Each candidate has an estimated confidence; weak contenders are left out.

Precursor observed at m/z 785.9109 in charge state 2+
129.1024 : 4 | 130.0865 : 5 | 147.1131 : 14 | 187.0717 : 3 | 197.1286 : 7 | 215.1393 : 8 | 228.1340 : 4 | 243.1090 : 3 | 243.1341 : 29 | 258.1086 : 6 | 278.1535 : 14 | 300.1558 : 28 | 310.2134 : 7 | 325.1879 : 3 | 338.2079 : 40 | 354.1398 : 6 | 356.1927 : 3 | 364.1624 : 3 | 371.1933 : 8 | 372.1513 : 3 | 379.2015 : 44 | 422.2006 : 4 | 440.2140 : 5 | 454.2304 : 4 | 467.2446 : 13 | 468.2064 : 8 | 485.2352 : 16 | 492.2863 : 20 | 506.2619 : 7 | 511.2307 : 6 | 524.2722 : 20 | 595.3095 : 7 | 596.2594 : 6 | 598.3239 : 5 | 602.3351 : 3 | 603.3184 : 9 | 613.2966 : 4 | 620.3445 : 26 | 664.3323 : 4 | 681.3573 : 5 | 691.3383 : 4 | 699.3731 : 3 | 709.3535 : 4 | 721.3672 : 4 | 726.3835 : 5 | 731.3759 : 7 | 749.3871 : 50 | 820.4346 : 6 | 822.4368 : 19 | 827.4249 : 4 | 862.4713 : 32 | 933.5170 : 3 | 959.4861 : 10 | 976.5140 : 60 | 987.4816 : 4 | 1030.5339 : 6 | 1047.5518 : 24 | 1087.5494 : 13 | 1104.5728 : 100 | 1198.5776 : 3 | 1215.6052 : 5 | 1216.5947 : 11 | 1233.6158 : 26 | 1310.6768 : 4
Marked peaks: y10+ (1104.57), y8+ (976.51), y6+ (749.39), y3+ (379.20), b3+ (338.21), y7+ (862.47), LE internal (243.13), LEG internal (300.16), y5+ (620.34), y11+ (1233.62), y9+ (1047.55), y4+ (492.29), b5+ (524.27), b8+ (822.44), NLEQ internal (485.24), y2+ (278.15), y1+ (147.11), y10-NH3+ (1087.55), y11-NH3+ (1216.59), y8-NH3+ (959.49), y5-NH3+ (603.32), IT internal (215.14), LEQ internal (371.19), a2+ (197.13), y6-H2O+ (731.38), a3+ (310.21), b5-H2O+ (506.26), b6+ (595.31), y9-NH3+ (1030.53), EQ internal (258.11), a7+ (681.36), y11-H2O+ (1215.61), y1-NH3+ (130.09), b7+ (709.35), y1-H2O+ (129.10), b7-H2O+ (691.34), NL internal (228.13), EGAN internal (372.15), y5-H2O+ (602.34), GANL internal (356.19), GAN internal (243.11), EG internal (187.07)
First choice: (-17.03)-QILEGANLEQITMK, 99%
Mods: cyclisation to pyroglutamate on the N-terminus
Precursor mass error: +0.0 ppm
Share of listed intensity explained: 87%
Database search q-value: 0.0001
Neutral mass: 1569.807 Da
Order not fixed by the main ion series: Q1-L3

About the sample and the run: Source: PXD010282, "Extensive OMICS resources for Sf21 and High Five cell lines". Organisms in this study: Spodoptera frugiperda and Trichoplusia ni. Sample details: strain: High Five; material: cells; extract: tryptic peptides, high pH reversed-phase prefractionated; method: MaxQuant Andromeda peak list, HCD FTMS. enzyme=trypsin. Fragment m/z values are singly charged equivalents where a charge could be assigned, and as recorded otherwise.